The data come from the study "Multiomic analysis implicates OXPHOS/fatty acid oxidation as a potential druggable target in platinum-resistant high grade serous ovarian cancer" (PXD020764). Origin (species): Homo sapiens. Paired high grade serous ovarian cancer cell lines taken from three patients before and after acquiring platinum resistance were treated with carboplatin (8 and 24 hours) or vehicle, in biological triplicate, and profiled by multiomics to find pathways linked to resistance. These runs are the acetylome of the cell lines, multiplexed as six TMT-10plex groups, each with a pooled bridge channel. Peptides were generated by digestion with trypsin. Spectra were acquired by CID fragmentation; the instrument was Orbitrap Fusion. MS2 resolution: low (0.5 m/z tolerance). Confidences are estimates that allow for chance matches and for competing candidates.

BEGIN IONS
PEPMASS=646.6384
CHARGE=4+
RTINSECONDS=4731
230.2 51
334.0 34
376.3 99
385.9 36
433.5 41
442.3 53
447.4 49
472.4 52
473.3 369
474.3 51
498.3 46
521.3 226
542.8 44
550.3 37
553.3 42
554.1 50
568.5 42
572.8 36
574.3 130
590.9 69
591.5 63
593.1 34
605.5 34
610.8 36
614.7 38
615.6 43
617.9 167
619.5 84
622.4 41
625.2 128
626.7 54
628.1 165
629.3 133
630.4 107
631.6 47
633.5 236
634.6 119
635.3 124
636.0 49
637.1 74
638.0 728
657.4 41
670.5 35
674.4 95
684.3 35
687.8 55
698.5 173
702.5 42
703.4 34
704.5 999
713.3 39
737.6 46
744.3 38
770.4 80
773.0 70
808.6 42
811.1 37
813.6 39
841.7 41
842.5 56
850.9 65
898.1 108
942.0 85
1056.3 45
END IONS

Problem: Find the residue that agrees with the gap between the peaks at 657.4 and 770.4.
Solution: Between the peaks lies a gap of 113.0, matching leucine or isoleucine (L/I), for which the residue mass is 113.1.

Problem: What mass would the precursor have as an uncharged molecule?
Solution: A neutral mass of 2582.524 Da follows from (m/z − 1.00728) × 4.

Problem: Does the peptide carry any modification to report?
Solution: Yes: a TMT 6/10/11-plex tag on the N-terminus, acetylation on K8, a TMT 6/10/11-plex tag on K12 and a TMT 6/10/11-plex tag on K17.

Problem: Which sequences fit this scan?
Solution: (tmt)-AIENLIGK(ac)PTEK(tmt)SQTPK(tmt) (0.99)

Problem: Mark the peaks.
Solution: 376.3 = y1, 473.3 = y2, 474.3 = y2 13C, 574.3 = y3, 628.1 = b13^3, 657.4 = b4, 702.5 = y4, 704.5 = b15^3, 737.6 = y9^2, 770.4 = b5, 898.1 = b12^2, 942.0 = b13^2, 1056.3 = b15^2

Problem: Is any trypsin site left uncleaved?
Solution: Cleavage did not occur after K12; the total is 1.